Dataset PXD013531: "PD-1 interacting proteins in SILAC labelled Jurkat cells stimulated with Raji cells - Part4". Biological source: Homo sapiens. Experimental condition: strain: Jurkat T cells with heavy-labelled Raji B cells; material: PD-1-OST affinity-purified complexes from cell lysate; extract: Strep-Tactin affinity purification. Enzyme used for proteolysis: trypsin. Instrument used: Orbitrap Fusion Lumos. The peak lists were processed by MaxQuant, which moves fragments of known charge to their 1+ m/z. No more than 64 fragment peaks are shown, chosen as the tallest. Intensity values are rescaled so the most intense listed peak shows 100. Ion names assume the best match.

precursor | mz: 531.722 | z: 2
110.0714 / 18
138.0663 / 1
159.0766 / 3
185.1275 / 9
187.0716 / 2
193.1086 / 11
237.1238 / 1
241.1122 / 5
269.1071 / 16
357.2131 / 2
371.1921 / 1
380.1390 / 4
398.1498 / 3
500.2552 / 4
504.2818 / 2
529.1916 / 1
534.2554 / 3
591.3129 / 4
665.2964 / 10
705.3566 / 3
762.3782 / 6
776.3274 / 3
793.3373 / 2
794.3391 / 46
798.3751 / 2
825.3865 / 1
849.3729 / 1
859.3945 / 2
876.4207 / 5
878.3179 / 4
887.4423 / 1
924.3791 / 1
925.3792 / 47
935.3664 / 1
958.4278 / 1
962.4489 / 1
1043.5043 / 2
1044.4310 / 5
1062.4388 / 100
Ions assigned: 185.1275 -> y1; 371.1921 -> y3; 534.2554 -> y4; 665.2964 -> y5; 794.3391 -> y6; 925.3792 -> y7; 269.1071 -> b2; 398.1498 -> b3; 529.1916 -> b4; 878.3179 -> b7; 776.3274 -> y6-18; 380.1390 -> b3-18; 241.1122 -> a2; 1062.4388 -> p; 159.0766 -> internal AD-28; 187.0716 -> internal AD; 110.0714 -> immonium H
Sequences that fit:
* HMEMYADR(+10) (prob. 0.99)
Elemental formula: C37[13C]6H65N9[15N]4O14S2 | Share of listed intensity explained: 82% | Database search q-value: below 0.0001 | From protein: Acetyl-CoA carboxylase 1 (ACACA, Q13085) | Measured neutral mass: 1061.429 Da